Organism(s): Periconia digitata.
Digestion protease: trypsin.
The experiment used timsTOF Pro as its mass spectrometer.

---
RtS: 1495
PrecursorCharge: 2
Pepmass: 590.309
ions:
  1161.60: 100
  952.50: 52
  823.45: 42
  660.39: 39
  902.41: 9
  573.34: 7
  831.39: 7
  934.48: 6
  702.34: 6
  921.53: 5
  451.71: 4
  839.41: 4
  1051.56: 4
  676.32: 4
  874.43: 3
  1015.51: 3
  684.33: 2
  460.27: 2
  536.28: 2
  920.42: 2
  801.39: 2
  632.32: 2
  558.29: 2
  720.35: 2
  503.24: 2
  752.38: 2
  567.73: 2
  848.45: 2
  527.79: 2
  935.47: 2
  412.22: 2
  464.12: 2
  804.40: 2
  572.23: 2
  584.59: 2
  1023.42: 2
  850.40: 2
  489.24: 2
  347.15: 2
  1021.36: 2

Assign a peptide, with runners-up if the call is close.
QVEYSLEAIK (confidence 0.99)

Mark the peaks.
460.27  y4
660.39  y6
823.45  y7
412.22  y7 2+
952.50  y8
1051.56  y9
720.35  b6
920.42  b8
934.48  y8-H2O
935.47  y8-NH3
702.34  b6-H2O
831.39  b7-H2O
902.41  b8-H2O
1015.51  b9-H2O

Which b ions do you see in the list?
b6 and b8.

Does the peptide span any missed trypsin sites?
It has none.

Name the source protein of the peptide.
Proteasome subunit alpha type (PDIGIT_LOCUS4193, A0A9W4U7Z7), residues 23 to 32.

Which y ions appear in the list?
y4, y6, y7, y8 and y9.